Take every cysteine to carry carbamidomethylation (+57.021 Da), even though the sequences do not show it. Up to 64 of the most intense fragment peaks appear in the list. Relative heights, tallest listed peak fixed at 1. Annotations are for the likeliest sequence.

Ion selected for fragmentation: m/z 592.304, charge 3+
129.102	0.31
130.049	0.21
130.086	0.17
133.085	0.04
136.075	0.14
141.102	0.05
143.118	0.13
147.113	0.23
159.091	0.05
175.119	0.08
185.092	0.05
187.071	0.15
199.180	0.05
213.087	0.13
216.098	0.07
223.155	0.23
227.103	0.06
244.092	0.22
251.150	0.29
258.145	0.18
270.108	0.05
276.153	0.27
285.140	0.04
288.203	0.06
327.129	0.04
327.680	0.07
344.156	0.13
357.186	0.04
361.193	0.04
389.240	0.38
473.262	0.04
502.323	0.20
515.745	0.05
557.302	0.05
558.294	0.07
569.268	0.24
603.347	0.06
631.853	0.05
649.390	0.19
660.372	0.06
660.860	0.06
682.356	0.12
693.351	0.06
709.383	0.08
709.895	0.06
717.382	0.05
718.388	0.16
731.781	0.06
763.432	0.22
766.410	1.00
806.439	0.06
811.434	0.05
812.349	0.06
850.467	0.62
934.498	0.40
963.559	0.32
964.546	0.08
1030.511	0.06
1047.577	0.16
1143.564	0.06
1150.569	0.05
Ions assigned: y1 147.113, y2 276.153, y3 389.240, y4 502.323, y5 649.390, y6 763.432, y7 850.467, y8 963.559, y9^2 603.347, y10^2 631.853, y11^2 660.372, y13^2 766.410, b3 244.092, b8 812.349, y1-H2O 129.102, y1-NH3 130.086, y2-H2O 258.145, a3 216.098, int(PD-CO) 185.092, int(GE) 187.071, int(PD) 213.087, int(EP) 227.103, int(PDG) 270.108, int(PDGG) 327.129, int(GGK(gg)) 357.186, int(K(gg)ISN) 557.302, int(PDGGK(gg)) 569.268
Suggested sequence: GGEPDGGK(gg)ISNFLLEK - 0.99
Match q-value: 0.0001
Precursor neutral mass: 1773.890 Da
Residues whose order the peaks leave open: G1-E3, P4-D5

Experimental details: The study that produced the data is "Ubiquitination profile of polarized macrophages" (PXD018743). The sample was taken from Mus musculus. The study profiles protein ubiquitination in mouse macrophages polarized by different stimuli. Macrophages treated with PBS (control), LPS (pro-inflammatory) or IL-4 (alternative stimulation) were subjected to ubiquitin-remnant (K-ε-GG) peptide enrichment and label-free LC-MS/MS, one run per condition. Sample conditions: material: macrophages; treatment: vehicle (PBS); extract: K-ε-GG ubiquitin remnant peptide enrichment. Digest: trypsin. Measured on Q Exactive (HCD).